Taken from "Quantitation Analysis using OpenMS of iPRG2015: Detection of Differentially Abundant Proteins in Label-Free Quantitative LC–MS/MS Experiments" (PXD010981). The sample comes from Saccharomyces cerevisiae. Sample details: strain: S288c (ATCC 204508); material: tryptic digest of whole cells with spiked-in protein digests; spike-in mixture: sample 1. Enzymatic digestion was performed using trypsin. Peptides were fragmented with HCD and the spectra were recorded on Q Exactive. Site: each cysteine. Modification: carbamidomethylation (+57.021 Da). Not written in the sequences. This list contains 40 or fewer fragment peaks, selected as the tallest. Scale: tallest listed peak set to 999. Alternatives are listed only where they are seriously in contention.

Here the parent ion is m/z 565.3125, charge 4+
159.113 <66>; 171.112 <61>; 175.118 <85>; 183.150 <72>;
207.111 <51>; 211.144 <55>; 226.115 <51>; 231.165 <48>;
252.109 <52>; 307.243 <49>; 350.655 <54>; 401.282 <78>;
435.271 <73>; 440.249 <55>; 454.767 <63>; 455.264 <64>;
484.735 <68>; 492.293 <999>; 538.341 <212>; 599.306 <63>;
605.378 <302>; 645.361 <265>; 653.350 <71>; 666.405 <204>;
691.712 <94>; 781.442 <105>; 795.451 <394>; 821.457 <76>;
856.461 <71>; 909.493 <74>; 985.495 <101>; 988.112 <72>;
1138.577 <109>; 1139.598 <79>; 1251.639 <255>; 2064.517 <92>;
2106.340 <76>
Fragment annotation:
- y1 +R, 175.118
- y3 +II, 401.282
- y4 +H, 538.341
- y5 +Q, 666.405
- y6 +E, 795.451
- y7(2+) +I, 454.767
- y9 +DD, 1138.577
- a2, 159.113
- internal-QHII, 492.293
- internal-PLVLDD, 653.350
- y7(2+) 13C, 455.264
Ranked matches:
1. VSFINHPLVLDDIEQHIIR [0.90]
Elemental formula: C103H164N28O29
Calculated monoisotopic mass: 2257.2219 Da
Precursor mass error: -0.4 ppm
Matched intensity: 49%
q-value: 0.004
Protein match: Ergosteryl-beta-glucosidase (EGH1, P40566)
Location: 58-76
Observed mass: 2257.221 Da
Order not shown by the fragments: V1-L10